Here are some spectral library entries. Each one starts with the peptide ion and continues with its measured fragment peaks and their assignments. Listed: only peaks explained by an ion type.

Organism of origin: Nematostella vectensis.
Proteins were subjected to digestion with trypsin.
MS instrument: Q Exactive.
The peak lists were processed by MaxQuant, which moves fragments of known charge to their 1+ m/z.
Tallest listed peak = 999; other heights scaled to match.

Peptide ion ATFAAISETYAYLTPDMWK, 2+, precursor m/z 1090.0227
159.092 / 80 imm. W; 213.087 / 55 int PD; 219.113 / 61 int FA; 249.123 / 45 int TF; 290.151 / 76 int FAA
302.150 / 220 b3-H2O+; 320.161 / 127 b3+; 333.192 / 142 y2+; 344.127 / 78 int PDM; 373.187 / 133 b4-H2O+
391.198 / 256 b4+; 434.241 / 87 a5+; 444.225 / 249 b5-H2O+; 462.235 / 337 b5+; 464.233 / 141 y3+
530.207 / 48 int PDMW; 557.309 / 130 b6-H2O+; 575.320 / 90 b6+; 579.262 / 40 y4+; 644.338 / 40 b7-H2O+
676.312 / 999 y5+; 773.385 / 41 b8-H2O+; 777.359 / 538 y6+; 874.432 / 50 b9-H2O+; 890.438 / 250 y7+
1037.497 / 53 b10-H2O+; 1053.508 / 330 y8+; 1124.546 / 280 y9+; 1287.608 / 269 y10+; 1388.656 / 227 y11+
1517.699 / 172 y12+; 1586.718 / 44 y13-H2O+; 1604.733 / 753 y13+; 1717.814 / 211 y14+
Probability: 0.98

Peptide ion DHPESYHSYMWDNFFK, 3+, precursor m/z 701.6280
147.113 / 92 y1+; 159.092 / 54 imm. W; 199.107 / 44 int PE-CO; 225.098 / 230 a2+; 227.103 / 55 int PE
235.083 / 90 b2-H2O+; 253.093 / 999 b2+; 294.181 / 129 y2+; 314.135 / 49 int PES; 441.251 / 40 y3+
614.254 / 73 int PESYH; 670.319 / 79 y5+; 711.271 / 61 b6-H2O+; 729.284 / 53 b6+; 838.347 / 45 a7+
856.398 / 163 y6+; 866.343 / 71 b7+; 935.363 / 122 b8-H2O+; 953.377 / 118 b8+; 987.435 / 125 y7+
1098.425 / 66 b9-H2O+; 1150.501 / 106 y8+; 1237.535 / 210 y9+; 1374.590 / 86 y10+; 1548.585 / 58 b12+
1662.630 / 57 b13+; 1832.765 / 198 y14-H2O+; 1850.780 / 619 y14+
Probability: 0.99

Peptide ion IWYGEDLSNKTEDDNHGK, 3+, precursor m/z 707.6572
147.113 / 60 y1+; 159.092 / 98 imm. W; 173.129 / 29 int LS-CO; 201.123 / 59 int LS; 272.176 / 262 a2+
300.170 / 234 b2+; 341.193 / 29 y3+; 455.235 / 53 y4+; 570.261 / 64 y5+; 902.397 / 55 y16-H2O++
915.380 / 99 y8+; 1004.426 / 85 y17++; 1043.479 / 51 y9+; 1244.545 / 59 y11+; 1641.701 / 82 y15-NH3+
1658.720 / 236 y15+; 1804.766 / 277 y16-NH3+; 1821.781 / 999 y16+
Probability: 0.99